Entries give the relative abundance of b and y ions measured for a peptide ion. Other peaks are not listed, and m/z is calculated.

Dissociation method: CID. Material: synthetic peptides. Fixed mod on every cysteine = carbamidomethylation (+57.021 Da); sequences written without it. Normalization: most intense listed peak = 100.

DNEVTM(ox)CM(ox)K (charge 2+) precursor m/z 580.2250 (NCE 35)
mz 230.077, relInt 5.6, id b2
mz 294.148, relInt 0.9, id y2
mz 301.111, relInt 0.1, id y4^2+
mz 351.635, relInt 0.3, id y5^2+
mz 359.120, relInt 9.4, id b3
mz 454.179, relInt 5.0, id y3
mz 458.188, relInt 10.6, id b4
mz 465.690, relInt 2.7, id y7^2+
mz 522.712, relInt 100.0, id y8^2+
mz 559.236, relInt 3.8, id b5
mz 601.214, relInt 6.3, id y4
mz 702.262, relInt 32.1, id y5
mz 706.271, relInt 1.2, id b6
mz 801.330, relInt 13.1, id y6
mz 866.302, relInt 0.9, id b7
mz 930.373, relInt 7.0, id y7
mz 1013.337, relInt 4.2, id b8

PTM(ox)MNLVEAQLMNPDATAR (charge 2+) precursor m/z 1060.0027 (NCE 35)
mz 346.143, relInt 3.4, id b3
mz 347.204, relInt 3.3, id y3
mz 418.241, relInt 23.9, id y4
mz 477.184, relInt 4.8, id b4
mz 533.268, relInt 5.8, id y5
mz 591.227, relInt 9.8, id b5
mz 594.296, relInt 3.3, id y11^2+
mz 630.321, relInt 78.9, id y6
mz 704.311, relInt 14.9, id b6
mz 708.351, relInt 5.3, id y13^2+
mz 744.363, relInt 79.4, id y7
mz 803.379, relInt 23.5, id b7
mz 875.404, relInt 65.8, id y8
mz 887.435, relInt 15.3, id y16^2+
mz 932.422, relInt 23.1, id b8
mz 988.488, relInt 65.5, id y9
mz 1003.459, relInt 23.1, id b9
mz 1011.476, relInt 8.6, id y18^2+
mz 1116.547, relInt 52.2, id y10
mz 1131.517, relInt 17.3, id b10
mz 1187.584, relInt 46.0, id y11
mz 1244.601, relInt 27.7, id b11
mz 1316.626, relInt 100.0, id y12
mz 1375.642, relInt 32.8, id b12
mz 1415.695, relInt 52.1, id y13
mz 1489.685, relInt 46.0, id b13
mz 1528.779, relInt 15.4, id y14
mz 1586.738, relInt 5.6, id b14
mz 1642.822, relInt 12.2, id y15
mz 1701.765, relInt 4.2, id b15
mz 1772.802, relInt 0.9, id b16
mz 1773.862, relInt 9.7, id y16
mz 1873.849, relInt 4.7, id b17
mz 1920.898, relInt 1.7, id y17
mz 1944.886, relInt 6.2, id b18

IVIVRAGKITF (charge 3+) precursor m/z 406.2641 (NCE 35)
mz 166.086, relInt 1.0, id y1
mz 213.160, relInt 8.9, id b2
mz 254.660, relInt 0.7, id y4^2+
mz 267.134, relInt 0.2, id y2
mz 283.171, relInt 0.2, id y5^2+
mz 291.210, relInt 0.2, id b5^2+
mz 318.689, relInt 0.1, id y6^2+
mz 326.244, relInt 0.5, id b3
mz 355.240, relInt 1.6, id b7^2+
mz 380.218, relInt 0.1, id y3
mz 396.740, relInt 3.5, id y7^2+
mz 419.287, relInt 0.1, id b8^2+
mz 446.274, relInt 2.5, id y8^2+
mz 475.829, relInt 0.1, id b9^2+
mz 502.816, relInt 100.0, id y9^2+
mz 508.313, relInt 1.5, id y4
mz 526.353, relInt 1.2, id b10^2+
mz 552.350, relInt 8.8, id y10^2+
mz 565.334, relInt 0.1, id y5
mz 581.413, relInt 0.1, id b5
mz 636.372, relInt 0.1, id y6
mz 652.450, relInt 0.1, id b6
mz 709.472, relInt 1.2, id b7
mz 792.473, relInt 0.1, id y7
mz 837.567, relInt 0.1, id b8
mz 891.541, relInt 0.1, id y8

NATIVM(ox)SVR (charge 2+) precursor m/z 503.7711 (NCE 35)
mz 175.119, relInt 5.2, id y1
mz 186.087, relInt 28.7, id b2
mz 274.187, relInt 7.3, id y2
mz 287.135, relInt 23.7, id b3
mz 304.165, relInt 2.9, id y5^2+
mz 361.219, relInt 14.2, id y3
mz 400.219, relInt 20.1, id b4
mz 411.231, relInt 22.5, id y7^2+
mz 446.750, relInt 7.7, id y8^2+
mz 499.287, relInt 1.2, id b5
mz 607.323, relInt 86.4, id y5
mz 646.323, relInt 9.7, id b6
mz 720.407, relInt 64.0, id y6
mz 733.355, relInt 4.9, id b7
mz 821.455, relInt 100.0, id y7
mz 832.423, relInt 6.9, id b8

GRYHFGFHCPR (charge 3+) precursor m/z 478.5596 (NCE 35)
mz 136.589, relInt 1.7, id y2^2+
mz 175.119, relInt 15.9, id y1
mz 189.100, relInt 1.5, id b3^2+
mz 214.130, relInt 3.9, id b2
mz 216.605, relInt 1.3, id y3^2+
mz 257.630, relInt 9.0, id b4^2+
mz 272.172, relInt 21.1, id y2
mz 285.134, relInt 54.3, id y4^2+
mz 331.164, relInt 17.8, id b5^2+
mz 358.668, relInt 18.0, id y5^2+
mz 359.675, relInt 58.5, id b6^2+
mz 377.193, relInt 6.5, id b3
mz 387.179, relInt 26.0, id y6^2+
mz 432.202, relInt 65.2, id y3
mz 433.209, relInt 44.2, id b7^2+
mz 460.713, relInt 100.0, id y7^2+
mz 501.738, relInt 29.4, id b8^2+
mz 514.252, relInt 77.1, id b4
mz 529.243, relInt 9.7, id y8^2+
mz 569.261, relInt 61.9, id y4
mz 581.754, relInt 8.2, id b9^2+
mz 610.775, relInt 18.4, id y9^2+
mz 630.280, relInt 3.2, id b10^2+
mz 661.320, relInt 17.5, id b5
mz 716.330, relInt 22.6, id y5
mz 718.342, relInt 15.8, id b6
mz 773.351, relInt 34.2, id y6
mz 865.410, relInt 18.7, id b7
mz 920.420, relInt 4.5, id y7
mz 1002.469, relInt 1.3, id b8

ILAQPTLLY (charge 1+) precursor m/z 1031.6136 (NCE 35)
mz 295.165, relInt 0.8, id y2
mz 298.213, relInt 0.3, id b3
mz 408.249, relInt 1.4, id y3
mz 426.271, relInt 4.5, id b4
mz 509.297, relInt 0.5, id y4
mz 523.324, relInt 0.8, id b5
mz 606.350, relInt 92.6, id y5
mz 624.372, relInt 21.8, id b6
mz 734.408, relInt 13.1, id y6
mz 737.456, relInt 82.8, id b7
mz 805.445, relInt 10.3, id y7
mz 850.540, relInt 100.0, id b8
mz 918.529, relInt 0.9, id y8

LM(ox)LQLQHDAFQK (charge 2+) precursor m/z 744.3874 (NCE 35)
mz 261.127, relInt 18.2, id b2
mz 275.171, relInt 11.9, id y2
mz 373.185, relInt 1.4, id y6^2+
mz 374.211, relInt 15.0, id b3
mz 422.240, relInt 24.3, id y3
mz 437.214, relInt 0.7, id y7^2+
mz 440.739, relInt 1.3, id b7^2+
mz 493.277, relInt 62.6, id y4
mz 498.253, relInt 0.6, id b8^2+
mz 502.269, relInt 18.6, id b4
mz 533.771, relInt 9.3, id b9^2+
mz 557.786, relInt 13.1, id y9^2+
mz 607.305, relInt 6.7, id b10^2+
mz 608.304, relInt 41.1, id y5
mz 614.328, relInt 100.0, id y10^2+
mz 615.353, relInt 30.4, id b5
mz 671.335, relInt 19.4, id b11^2+
mz 687.845, relInt 32.0, id y11^2+
mz 873.421, relInt 46.9, id y7
mz 880.471, relInt 27.2, id b7
mz 986.505, relInt 80.6, id y8
mz 995.498, relInt 55.8, id b8
mz 1066.535, relInt 41.2, id b9
mz 1114.564, relInt 33.3, id y9
mz 1213.603, relInt 46.6, id b10
mz 1227.648, relInt 54.2, id y10
mz 1341.662, relInt 27.2, id b11

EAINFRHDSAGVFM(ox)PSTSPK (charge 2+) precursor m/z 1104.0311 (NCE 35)
mz 331.198, relInt 2.0, id y3
mz 428.214, relInt 1.7, id b4
mz 432.245, relInt 6.7, id y4
mz 519.277, relInt 1.6, id y5
mz 533.766, relInt 0.4, id y10^2+
mz 569.284, relInt 1.5, id y11^2+
mz 575.282, relInt 1.7, id b5
mz 616.330, relInt 33.0, id y6
mz 649.318, relInt 3.8, id b12^2+
mz 670.314, relInt 7.3, id y13^2+
mz 731.383, relInt 15.1, id b6
mz 738.843, relInt 2.0, id y14^2+
mz 763.365, relInt 13.7, id y7
mz 796.370, relInt 9.4, id b14^2+
mz 816.894, relInt 4.7, id y15^2+
mz 868.442, relInt 11.7, id b7
mz 888.412, relInt 3.6, id b16^2+
mz 890.428, relInt 7.3, id y16^2+
mz 910.434, relInt 15.3, id y8
mz 938.936, relInt 7.7, id b17^2+
mz 947.449, relInt 10.2, id y17^2+
mz 982.452, relInt 14.6, id b18^2+
mz 983.469, relInt 100.0, id b8
mz 1003.991, relInt 8.3, id y18^2+
mz 1009.502, relInt 12.2, id y9
mz 1030.978, relInt 23.2, id b19^2+
mz 1066.524, relInt 10.8, id y10
mz 1070.501, relInt 29.6, id b9
mz 1137.561, relInt 17.6, id y11
mz 1141.538, relInt 10.9, id b10
mz 1198.560, relInt 4.6, id b11
mz 1224.593, relInt 59.3, id y12
mz 1297.628, relInt 31.3, id b12
mz 1339.620, relInt 6.8, id y13
mz 1444.697, relInt 25.7, id b13
mz 1476.679, relInt 8.9, id y14
mz 1591.732, relInt 35.2, id b14
mz 1632.780, relInt 5.3, id y15
mz 1688.785, relInt 1.0, id b15
mz 1775.817, relInt 1.0, id b16
mz 1779.848, relInt 3.3, id y16
mz 1876.865, relInt 1.5, id b17
mz 1893.891, relInt 0.4, id y17
mz 1963.897, relInt 2.4, id b18

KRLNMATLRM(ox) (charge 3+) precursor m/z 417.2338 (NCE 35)
mz 143.105, relInt 0.2, id b2^2+
mz 166.053, relInt 28.9, id y1
mz 218.123, relInt 2.6, id y3^2+
mz 256.669, relInt 1.8, id b4^2+
mz 268.647, relInt 11.1, id y4^2+
mz 285.203, relInt 7.9, id b2
mz 304.165, relInt 3.6, id y5^2+
mz 322.154, relInt 18.6, id y2
mz 322.189, relInt 18.6, id b5^2+
mz 357.708, relInt 28.3, id b6^2+
mz 369.685, relInt 2.5, id y6^2+
mz 408.231, relInt 96.5, id b7^2+
mz 435.238, relInt 27.4, id y3
mz 464.773, relInt 5.0, id b8^2+
mz 483.249, relInt 26.5, id y8^2+
mz 512.330, relInt 5.2, id b4
mz 536.286, relInt 100.0, id y4
mz 542.824, relInt 9.8, id b9^2+
mz 561.300, relInt 4.6, id y9^2+
mz 607.323, relInt 23.5, id y5
mz 643.371, relInt 2.3, id b5
mz 714.408, relInt 2.8, id b6
mz 738.364, relInt 1.4, id y6
mz 815.456, relInt 0.2, id b7
mz 852.407, relInt 0.1, id y7
mz 928.540, relInt 0.1, id b8
mz 965.491, relInt 0.1, id y8

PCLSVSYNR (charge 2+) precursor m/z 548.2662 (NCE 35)
mz 175.119, relInt 1.0, id y1
mz 258.091, relInt 44.5, id b2
mz 270.132, relInt 0.2, id y4^2+
mz 289.162, relInt 2.0, id y2
mz 363.182, relInt 0.2, id y6^2+
mz 371.175, relInt 26.8, id b3
mz 452.225, relInt 10.1, id y3
mz 458.207, relInt 10.7, id b4
mz 499.740, relInt 9.7, id y8^2+
mz 539.257, relInt 81.2, id y4
mz 557.275, relInt 1.6, id b5
mz 638.326, relInt 22.3, id y5
mz 644.307, relInt 1.9, id b6
mz 725.358, relInt 78.3, id y6
mz 807.371, relInt 0.4, id b7
mz 838.442, relInt 100.0, id y7
mz 921.413, relInt 1.1, id b8
mz 998.472, relInt 20.6, id y8

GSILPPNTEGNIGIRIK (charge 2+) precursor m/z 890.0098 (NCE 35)
mz 258.145, relInt 0.9, id b3
mz 260.197, relInt 0.1, id y2
mz 371.229, relInt 1.8, id b4
mz 416.298, relInt 1.3, id y3
mz 435.780, relInt 0.1, id y8^2+
mz 468.282, relInt 0.5, id b5
mz 500.301, relInt 0.2, id y9^2+
mz 529.382, relInt 0.5, id y4
mz 550.825, relInt 0.1, id y10^2+
mz 565.334, relInt 0.2, id b6
mz 586.404, relInt 3.5, id y5
mz 607.846, relInt 0.9, id y11^2+
mz 656.373, relInt 3.0, id y12^2+
mz 679.377, relInt 0.4, id b7
mz 699.488, relInt 0.9, id y6
mz 704.899, relInt 100.0, id y13^2+
mz 760.415, relInt 0.4, id b15^2+
mz 761.441, relInt 11.7, id y14^2+
mz 780.425, relInt 0.6, id b8
mz 813.531, relInt 0.7, id y7
mz 816.957, relInt 0.9, id b16^2+
mz 817.983, relInt 1.1, id y15^2+
mz 861.499, relInt 1.8, id y16^2+
mz 870.552, relInt 3.9, id y8
mz 909.468, relInt 1.2, id b9
mz 966.489, relInt 0.1, id b10
mz 999.595, relInt 1.4, id y9
mz 1080.532, relInt 0.5, id b11
mz 1100.642, relInt 1.8, id y10
mz 1193.616, relInt 1.1, id b12
mz 1214.685, relInt 0.7, id y11
mz 1250.638, relInt 0.4, id b13
mz 1311.738, relInt 6.9, id y12
mz 1363.722, relInt 0.9, id b14
mz 1408.791, relInt 39.3, id y13
mz 1519.823, relInt 0.5, id b15
mz 1521.875, relInt 0.5, id y14
mz 1632.907, relInt 0.4, id b16
mz 1634.959, relInt 0.1, id y15

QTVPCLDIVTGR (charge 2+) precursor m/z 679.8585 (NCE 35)
mz 230.114, relInt 7.5, id b2
mz 232.140, relInt 1.5, id y2
mz 329.182, relInt 7.6, id b3
mz 333.188, relInt 5.4, id y3
mz 387.229, relInt 1.2, id y7^2+
mz 426.235, relInt 2.5, id b4
mz 432.257, relInt 6.6, id y4
mz 467.245, relInt 1.1, id y8^2+
mz 515.771, relInt 100.0, id y9^2+
mz 545.341, relInt 7.1, id y5
mz 565.305, relInt 10.7, id y10^2+
mz 586.265, relInt 1.8, id b5
mz 660.367, relInt 9.5, id y6
mz 699.349, relInt 1.3, id b6
mz 773.452, relInt 3.8, id y7
mz 814.376, relInt 2.0, id b7
mz 927.460, relInt 1.0, id b8
mz 933.482, relInt 2.2, id y8
mz 1026.529, relInt 1.0, id b9
mz 1030.535, relInt 60.9, id y9
mz 1127.577, relInt 0.6, id b10
mz 1129.603, relInt 4.1, id y10
mz 1184.598, relInt 1.8, id b11
mz 1230.651, relInt 1.0, id y11

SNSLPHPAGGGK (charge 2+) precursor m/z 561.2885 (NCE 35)
mz 202.082, relInt 7.5, id b2
mz 204.134, relInt 0.3, id y2
mz 243.637, relInt 0.6, id y6^2+
mz 261.156, relInt 1.3, id y3
mz 289.114, relInt 10.6, id b3
mz 312.167, relInt 1.2, id y7^2+
mz 318.177, relInt 2.4, id y4
mz 360.693, relInt 6.7, id y8^2+
mz 367.185, relInt 1.7, id b7^2+
mz 389.214, relInt 0.9, id y5
mz 402.198, relInt 3.6, id b4
mz 417.235, relInt 2.6, id y9^2+
mz 431.214, relInt 0.1, id b9^2+
mz 459.725, relInt 0.9, id b10^2+
mz 460.751, relInt 11.5, id y10^2+
mz 486.267, relInt 21.8, id y6
mz 488.236, relInt 0.6, id b11^2+
mz 499.251, relInt 0.5, id b5
mz 517.773, relInt 1.8, id y11^2+
mz 623.326, relInt 3.7, id y7
mz 636.310, relInt 10.6, id b6
mz 720.379, relInt 100.0, id y8
mz 733.363, relInt 0.3, id b7
mz 804.400, relInt 2.5, id b8
mz 833.463, relInt 6.3, id y9
mz 861.421, relInt 0.6, id b9
mz 918.443, relInt 0.8, id b10
mz 920.495, relInt 6.5, id y10
mz 975.464, relInt 0.9, id b11
mz 1034.538, relInt 0.1, id y11